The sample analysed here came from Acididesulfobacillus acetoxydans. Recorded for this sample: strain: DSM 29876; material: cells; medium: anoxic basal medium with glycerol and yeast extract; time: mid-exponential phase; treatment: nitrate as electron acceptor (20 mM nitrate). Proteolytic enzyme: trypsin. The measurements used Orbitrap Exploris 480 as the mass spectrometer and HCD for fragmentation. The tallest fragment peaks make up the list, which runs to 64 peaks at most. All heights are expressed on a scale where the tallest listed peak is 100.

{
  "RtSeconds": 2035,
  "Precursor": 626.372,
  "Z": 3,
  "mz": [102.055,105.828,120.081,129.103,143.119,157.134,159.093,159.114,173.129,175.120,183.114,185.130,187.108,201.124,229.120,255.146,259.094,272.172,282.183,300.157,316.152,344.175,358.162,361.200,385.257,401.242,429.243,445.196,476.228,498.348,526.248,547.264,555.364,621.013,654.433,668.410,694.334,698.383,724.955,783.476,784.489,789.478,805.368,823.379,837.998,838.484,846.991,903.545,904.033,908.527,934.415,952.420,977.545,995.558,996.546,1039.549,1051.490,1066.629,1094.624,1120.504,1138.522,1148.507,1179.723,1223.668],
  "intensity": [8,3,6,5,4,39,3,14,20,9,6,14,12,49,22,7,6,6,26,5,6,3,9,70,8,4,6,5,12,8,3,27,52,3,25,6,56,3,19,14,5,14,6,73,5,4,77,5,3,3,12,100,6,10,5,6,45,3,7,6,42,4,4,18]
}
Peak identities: 102.055 immonium E; 157.134 a2; 175.120 y1; 185.130 b2; 255.146 y2-NH3; 272.172 y2; 300.157 b3; 316.152 int. SVE; 358.162 int. LDE; 385.257 y3; 498.348 y4; 555.364 y5; 654.433 y6; 668.410 y12++; 698.383 b6; 724.955 y13++; 783.476 y7; 789.478 y14++; 838.484 y15-NH3++; 846.991 y15++; 908.527 b8; 977.545 b9-H2O; 995.558 b9; 1066.629 a10; 1094.624 b10; 1179.723 y11; 1223.668 b11
Top hit: ALDEIRPISVEVGLLPR, 99%
PTMs: none | Calculated monoisotopic mass: 1876.0782 Da | Bond coverage: 14 of 16 | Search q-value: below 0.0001 | Protein's organism: Acididesulfobacillus acetoxydans